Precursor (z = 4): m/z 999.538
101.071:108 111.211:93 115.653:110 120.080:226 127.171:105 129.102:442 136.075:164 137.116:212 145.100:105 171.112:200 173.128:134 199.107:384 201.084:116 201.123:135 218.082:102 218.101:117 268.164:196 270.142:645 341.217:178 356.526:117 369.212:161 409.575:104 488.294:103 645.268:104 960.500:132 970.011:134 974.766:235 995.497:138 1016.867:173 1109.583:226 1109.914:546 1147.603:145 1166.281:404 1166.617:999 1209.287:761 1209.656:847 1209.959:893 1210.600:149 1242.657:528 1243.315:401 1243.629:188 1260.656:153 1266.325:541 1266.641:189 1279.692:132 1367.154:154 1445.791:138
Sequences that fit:
  TPAVEGLTEAEEEELRAELTKVEEEIVTLRQVLAAK with an M+1 precursor: low
Observed mass: 3994.123 Da (M+1 peak)
Assigned peaks:
m/z 1166.617: y31+++ isotope
m/z 1209.287: y32+++
m/z 270.142: b3
m/z 1109.914: y29+++ isotope
m/z 129.102: y1-H2O
m/z 1166.281: y31+++
m/z 199.107: b2
m/z 1109.583: y29+++
m/z 171.112: a2
m/z 268.164: internal PAV
m/z 341.217: a4
m/z 369.212: b4
m/z 201.123: y2-NH3
m/z 101.071: immonium Q
m/z 145.100: y3++

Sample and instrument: Biological source: Homo sapiens. Conditions of this sample: material: cell lysate; method: SILAC, Q Exactive; silac pair: MCF-10A vs MCF-7. The sample was digested using trypsin. Dissociation method: HCD.